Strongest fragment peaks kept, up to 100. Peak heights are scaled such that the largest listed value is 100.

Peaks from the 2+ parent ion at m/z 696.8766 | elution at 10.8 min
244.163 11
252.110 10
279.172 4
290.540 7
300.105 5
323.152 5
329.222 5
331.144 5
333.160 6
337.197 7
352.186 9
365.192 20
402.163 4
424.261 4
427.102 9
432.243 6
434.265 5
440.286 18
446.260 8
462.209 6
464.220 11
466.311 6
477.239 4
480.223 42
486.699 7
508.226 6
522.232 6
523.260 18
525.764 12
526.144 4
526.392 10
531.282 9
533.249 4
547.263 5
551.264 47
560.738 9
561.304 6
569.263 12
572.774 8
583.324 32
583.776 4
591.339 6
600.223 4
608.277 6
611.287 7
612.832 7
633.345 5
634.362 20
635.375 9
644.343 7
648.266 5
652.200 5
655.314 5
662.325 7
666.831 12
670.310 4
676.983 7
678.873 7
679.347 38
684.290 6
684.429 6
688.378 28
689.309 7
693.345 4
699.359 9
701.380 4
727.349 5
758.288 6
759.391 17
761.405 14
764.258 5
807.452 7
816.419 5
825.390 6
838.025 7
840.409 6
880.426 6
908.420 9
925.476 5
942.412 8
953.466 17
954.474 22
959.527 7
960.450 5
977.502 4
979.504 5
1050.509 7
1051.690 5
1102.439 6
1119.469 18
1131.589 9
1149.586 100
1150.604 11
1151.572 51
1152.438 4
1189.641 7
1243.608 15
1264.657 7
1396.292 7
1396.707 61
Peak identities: b11 1149.586 | y11 1151.572 | p-NH3^2 688.378 | y6 634.362 | y4 440.286 | b9 953.466 | b7 759.391 | b10^2 525.764 | y2 244.163 | b11-H2O 1131.589 | b5 531.282 | y12 1264.657 | b10 1050.509 | b3 329.222 | b8 816.419 | a9 925.476 | b9^2 477.239 | y9 977.502
Sequence: KISSDLDGHPVPK [very high]
Mods: none
Calculated mass: 1391.7409 Da
Precursor mass error: -1.6 ppm
Bonds covered: 10 of 12
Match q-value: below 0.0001

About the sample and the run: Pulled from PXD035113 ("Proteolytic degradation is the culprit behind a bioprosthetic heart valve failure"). Sample from Homo sapiens. Digestion of the proteins employed trypsin. Source instrument: maXis.